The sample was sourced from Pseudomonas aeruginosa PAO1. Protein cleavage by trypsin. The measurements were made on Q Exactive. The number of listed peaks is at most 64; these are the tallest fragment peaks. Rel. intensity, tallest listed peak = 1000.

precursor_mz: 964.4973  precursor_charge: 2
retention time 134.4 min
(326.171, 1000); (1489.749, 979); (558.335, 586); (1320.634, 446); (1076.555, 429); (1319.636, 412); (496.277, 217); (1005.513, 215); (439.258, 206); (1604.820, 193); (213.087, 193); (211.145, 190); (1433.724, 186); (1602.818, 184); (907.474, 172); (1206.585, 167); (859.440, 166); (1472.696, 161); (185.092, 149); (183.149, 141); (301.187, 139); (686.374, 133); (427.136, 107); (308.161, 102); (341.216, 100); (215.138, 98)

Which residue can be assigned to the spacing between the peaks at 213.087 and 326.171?
The difference is 113.084, which corresponds to leucine or isoleucine (L/I), residue mass 113.084.

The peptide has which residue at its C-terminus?
The residue is lysine (K).

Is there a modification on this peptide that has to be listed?
No.

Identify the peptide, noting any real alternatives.
DPILGLNEAFNADTRPGK 0.99

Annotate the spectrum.
301.187	y3
558.335	y5
1005.513	y9
1076.555	y10
1319.636	y12
1489.749	y14
1602.818	y15
213.087	b2
326.171	b3
439.258	b4
496.277	b5
1472.696	y14-NH3
308.161	b3-H2O
185.092	a2
183.149	internal-PI-CO
211.145	internal-PI
1320.634	y12 13C